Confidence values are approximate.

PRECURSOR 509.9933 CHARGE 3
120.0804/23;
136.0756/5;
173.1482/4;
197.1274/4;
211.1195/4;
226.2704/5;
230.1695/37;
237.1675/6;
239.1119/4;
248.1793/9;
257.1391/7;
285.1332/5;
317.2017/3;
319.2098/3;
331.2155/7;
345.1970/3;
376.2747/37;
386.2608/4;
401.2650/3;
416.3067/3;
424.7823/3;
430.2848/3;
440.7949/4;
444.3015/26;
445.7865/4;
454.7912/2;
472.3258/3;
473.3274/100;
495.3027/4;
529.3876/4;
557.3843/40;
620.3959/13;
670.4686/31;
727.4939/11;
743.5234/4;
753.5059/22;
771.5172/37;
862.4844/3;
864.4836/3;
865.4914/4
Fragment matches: 376.2747: y1 | 473.3274: y2 | 237.1675: y2++ | 620.3959: y3 | 331.2155: b1 | 444.3015: b2 | 557.3843: b3 | 670.4686: b4 | 771.5172: b5 | 454.7912: b6++ | 753.5059: b5-H2O | 445.7865: b6-H2O++ | 416.3067: a2 | 529.3876: a3 | 743.5234: a5 | 211.1195: int. TH-CO | 239.1119: int. TH | 257.1391: int. HF-CO | 285.1332: int. HF | 120.0804: imm. F | 230.1695: intact tag
Potential peptides:
1) (+229.16)-TLILTHFPK(+229.16) (confidence 0.99)
Modified residues: a TMT 6/10/11-plex tag on the N-terminus and a TMT 6/10/11-plex tag on K9; Error: -0.6 ppm; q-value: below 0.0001; Neutral mass: 1526.958 Da

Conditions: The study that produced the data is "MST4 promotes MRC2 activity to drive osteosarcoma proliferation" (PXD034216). The biological material was derived from Homo sapiens. Sample conditions: strain: SaOS-2; material: osteosarcoma cells; tmt mix: MST4 overexpression and empty vector control, three replicates each. Digestion was done with trypsin. Acquired on Orbitrap Fusion with HCD.